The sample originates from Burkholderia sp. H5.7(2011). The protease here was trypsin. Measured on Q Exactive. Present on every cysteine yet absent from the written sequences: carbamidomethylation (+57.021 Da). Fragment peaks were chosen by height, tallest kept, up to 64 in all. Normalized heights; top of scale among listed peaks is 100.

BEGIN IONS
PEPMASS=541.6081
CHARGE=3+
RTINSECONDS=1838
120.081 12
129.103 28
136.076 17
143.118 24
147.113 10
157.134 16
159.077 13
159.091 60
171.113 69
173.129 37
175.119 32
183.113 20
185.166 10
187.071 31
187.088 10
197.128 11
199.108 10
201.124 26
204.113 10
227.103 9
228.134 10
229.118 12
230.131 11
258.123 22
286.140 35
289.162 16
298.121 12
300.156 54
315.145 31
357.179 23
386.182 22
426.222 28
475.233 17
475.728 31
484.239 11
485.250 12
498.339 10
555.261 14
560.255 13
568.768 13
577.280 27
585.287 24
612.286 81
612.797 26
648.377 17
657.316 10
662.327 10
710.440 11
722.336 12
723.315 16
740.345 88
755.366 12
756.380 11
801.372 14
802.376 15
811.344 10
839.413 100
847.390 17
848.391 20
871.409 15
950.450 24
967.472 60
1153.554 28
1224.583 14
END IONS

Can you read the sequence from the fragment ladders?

A neutral mass of 1621.802 Da follows from the precursor at m/z 541.6081 with charge 3+.

y ladder, read from the C-terminal end, beginning with water plus a proton (19.018):
y1 175.119: +156.101 = R
y2 289.162: +114.043 = N
y3 426.222: +137.060 = H
y4 555.261: +129.039 = E
y5 612.286: +57.025 = G
y6 740.345: +128.059 = Q
y7 839.413: +99.068 = V
y8 967.472: +128.059 = Q
y9 1153.554: +186.082 = W
y10 1224.583: +71.029 = A
Remainder from the last y ion to MH+: 398.23 = an open gap

b ladder as read from the N-terminus, with a proton (1.007) as the base:
b2 171.113: +170.106 = possibly A + V, or G + L/I
b3 300.156: +129.043 = E

Between the cleavages of b 300.156 and y 1224.583, by the precursor mass: 99.08 = V

The steps fix {170.106}EVAWQVQGEHNR, where a mass stands for residues that they leave open.

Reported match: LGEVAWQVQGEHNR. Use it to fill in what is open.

LG weighs 170.106, for the gap of 170.106.
The peptide's calculated mass is 1621.796 Da.

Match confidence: very strong
Peak identities: a2 = 143.118, GE-CO internal = 159.077, W immonium = 159.091, b2 = 171.113, y1 = 175.119, GE internal = 187.071, EV-CO internal = 201.124, QV internal = 228.134, EV internal = 229.118, AW-CO internal = 230.131, AW internal = 258.123, GEV internal = 286.140, y2 = 289.162, b3 = 300.156, WQ internal = 315.145, GEVA internal = 357.179, AWQ internal = 386.182, y3 = 426.222, y8-H2O^2 = 475.233, y8-NH3^2 = 475.728, y8^2 = 484.239, VAWQ internal = 485.250, y4 = 555.261, y9-NH3^2 = 568.768, y9^2 = 577.280, y5 = 612.286, y10^2 = 612.797, y11^2 = 662.327, y6-H2O = 722.336, y6-NH3 = 723.315, y6 = 740.345, y13^2 = 755.366, y7 = 839.413, y8-NH3 = 950.450, y8 = 967.472, y9 = 1153.554, y10 = 1224.583